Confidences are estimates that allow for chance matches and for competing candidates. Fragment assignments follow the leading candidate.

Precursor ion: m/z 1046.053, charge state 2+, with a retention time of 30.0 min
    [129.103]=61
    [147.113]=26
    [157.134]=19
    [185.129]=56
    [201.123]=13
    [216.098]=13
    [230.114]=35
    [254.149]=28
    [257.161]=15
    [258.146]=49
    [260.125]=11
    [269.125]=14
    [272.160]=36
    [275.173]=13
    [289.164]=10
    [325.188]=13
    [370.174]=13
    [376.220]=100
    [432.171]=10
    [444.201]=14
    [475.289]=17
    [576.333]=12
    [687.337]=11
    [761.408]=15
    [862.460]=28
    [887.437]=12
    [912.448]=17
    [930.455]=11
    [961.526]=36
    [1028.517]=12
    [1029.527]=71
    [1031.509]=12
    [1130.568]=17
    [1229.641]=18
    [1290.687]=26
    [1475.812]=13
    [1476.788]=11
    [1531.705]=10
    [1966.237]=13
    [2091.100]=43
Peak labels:
  147.11 y1 +K
  275.17 y2 +Q
  376.22 y3 +T
  475.29 y4 +V
  576.33 y5 +T
  761.41 y7 +AN
  862.46 y8 +T
  961.53 y9 +V
  1290.69 y12 +ETV
  1475.81 y14 +GK
  185.13 b2 +LA
  272.16 b3 +S
  930.46 b10
  1031.51 b11 +T
  1130.57 b12 +V
  1229.64 b13 +V
  129.10 y1-H2O
  257.16 y2-H2O
  258.15 y2-NH3
  254.15 b3-H2O
  325.19 b4-H2O
  912.45 b10-H2O
  157.13 a2
  2091.10 precursor
  201.12 TV internal
  216.10 NT internal
  230.11 TQ internal
  260.13 SAT internal
Potential peptides: {"LASATGDGKETVVTANTVTQK": "99%"}
PTMs: none
Theoretical neutral mass: 2090.0855 Da
Intensity explained: 79%
Bonds covered: 14 of 20
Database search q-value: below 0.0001
From protein: Methyl-accepting chemotaxis protein (HMPREF9195_00325, A0AA87NN47)
Measured neutral mass: 2090.091 Da

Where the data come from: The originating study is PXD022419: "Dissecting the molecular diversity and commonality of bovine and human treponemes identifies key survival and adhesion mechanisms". Protein digestion was performed with trypsin. Recorded on Q Exactive.